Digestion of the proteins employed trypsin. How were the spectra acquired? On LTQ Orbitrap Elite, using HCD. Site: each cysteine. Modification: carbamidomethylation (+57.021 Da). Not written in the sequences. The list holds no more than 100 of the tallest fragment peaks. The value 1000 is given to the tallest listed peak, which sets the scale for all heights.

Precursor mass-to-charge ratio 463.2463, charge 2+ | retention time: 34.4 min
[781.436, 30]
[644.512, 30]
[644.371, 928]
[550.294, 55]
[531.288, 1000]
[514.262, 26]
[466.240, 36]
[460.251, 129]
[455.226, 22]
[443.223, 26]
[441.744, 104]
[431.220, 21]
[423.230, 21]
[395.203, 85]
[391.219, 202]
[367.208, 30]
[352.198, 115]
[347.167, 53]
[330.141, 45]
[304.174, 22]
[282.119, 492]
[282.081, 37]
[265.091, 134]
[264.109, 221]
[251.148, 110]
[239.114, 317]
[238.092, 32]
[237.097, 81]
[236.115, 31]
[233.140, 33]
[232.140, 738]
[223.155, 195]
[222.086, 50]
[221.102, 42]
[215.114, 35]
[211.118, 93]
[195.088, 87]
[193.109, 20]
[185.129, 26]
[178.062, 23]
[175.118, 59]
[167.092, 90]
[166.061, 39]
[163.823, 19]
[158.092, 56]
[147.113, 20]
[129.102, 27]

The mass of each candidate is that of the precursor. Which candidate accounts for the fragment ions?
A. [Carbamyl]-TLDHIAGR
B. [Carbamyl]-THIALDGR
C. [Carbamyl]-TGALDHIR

The answer is B.

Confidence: 0.90
Ions assigned: 175.118 [y1+] | 232.140 [y2+] | 347.167 [y3+] | 460.251 [y4+] | 531.288 [y5+] | 644.371 [y6+] | 781.436 [y7+] | 391.219 [y7++] | 282.119 [b2+] | 395.203 [b3+] | 466.240 [b4+] | 158.092 [y1-NH3+] | 215.114 [y2-NH3+] | 330.141 [y3-NH3+] | 443.223 [y4-NH3+] | 514.262 [y5-NH3+] | 264.109 [b2-H2O+] | 367.208 [a3+] | 185.129 [int. IA] | 223.155 [int. HI-CO] | 251.148 [int. HI]